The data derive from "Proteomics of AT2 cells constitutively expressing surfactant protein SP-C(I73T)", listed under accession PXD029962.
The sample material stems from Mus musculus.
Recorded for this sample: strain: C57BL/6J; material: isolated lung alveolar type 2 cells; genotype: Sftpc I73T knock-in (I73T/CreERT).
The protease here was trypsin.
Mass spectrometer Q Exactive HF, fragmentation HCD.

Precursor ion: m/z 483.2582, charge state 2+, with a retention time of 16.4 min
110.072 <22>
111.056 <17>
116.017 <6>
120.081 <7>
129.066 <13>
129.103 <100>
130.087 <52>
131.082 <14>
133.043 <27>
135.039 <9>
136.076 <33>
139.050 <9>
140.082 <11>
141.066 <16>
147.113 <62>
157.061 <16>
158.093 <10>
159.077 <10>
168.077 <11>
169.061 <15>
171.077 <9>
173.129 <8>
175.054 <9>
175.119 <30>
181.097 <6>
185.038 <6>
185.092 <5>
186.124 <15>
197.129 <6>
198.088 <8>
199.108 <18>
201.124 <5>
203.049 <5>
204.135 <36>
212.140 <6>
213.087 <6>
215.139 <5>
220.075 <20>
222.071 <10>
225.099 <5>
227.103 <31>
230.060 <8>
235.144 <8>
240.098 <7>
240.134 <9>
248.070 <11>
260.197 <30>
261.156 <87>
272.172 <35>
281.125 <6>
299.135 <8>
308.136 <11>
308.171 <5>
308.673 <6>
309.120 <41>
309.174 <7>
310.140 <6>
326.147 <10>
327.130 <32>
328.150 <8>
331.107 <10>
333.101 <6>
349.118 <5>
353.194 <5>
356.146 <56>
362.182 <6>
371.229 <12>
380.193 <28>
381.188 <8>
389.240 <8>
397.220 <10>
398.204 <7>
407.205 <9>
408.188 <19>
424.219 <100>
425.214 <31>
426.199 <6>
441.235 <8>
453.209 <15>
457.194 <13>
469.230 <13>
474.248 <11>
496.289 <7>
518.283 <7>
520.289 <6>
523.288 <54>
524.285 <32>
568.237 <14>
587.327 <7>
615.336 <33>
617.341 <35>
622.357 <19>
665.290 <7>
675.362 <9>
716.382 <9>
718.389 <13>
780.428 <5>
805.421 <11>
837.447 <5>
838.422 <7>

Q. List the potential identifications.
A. QGGTVVYGGK
Confidence in the match: confident, 99%
Other candidates: none

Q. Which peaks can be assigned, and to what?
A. y_1-H2O = 129.10, y_1-NH3 = 130.09, imm. Y = 136.08, y_1 = 147.11, a_2 = 158.09, b_2-H2O = 168.08, b_2-NH3 = 169.06, y_2-H2O = 186.12, y_2 = 204.14, b_3-H2O = 225.10, y_3 = 261.16, b_4-H2O = 326.15, b_4-NH3 = 327.13, y_4 = 424.22, b_5-H2O = 425.21, b_5-NH3 = 426.20, prec-H2O²⁺ = 474.25, y_5 = 523.29, b_6-H2O = 524.29, y_6 = 622.36, y_8 = 780.43, y_9 = 837.45
Probably co-isolated: C(cam)STPEEIK (2+), giving b_2 = 248.07, y_2 = 260.20, b_3 = 349.12, y_3 = 389.24, y_4 = 518.28, y_5 = 615.34, y_6 = 716.38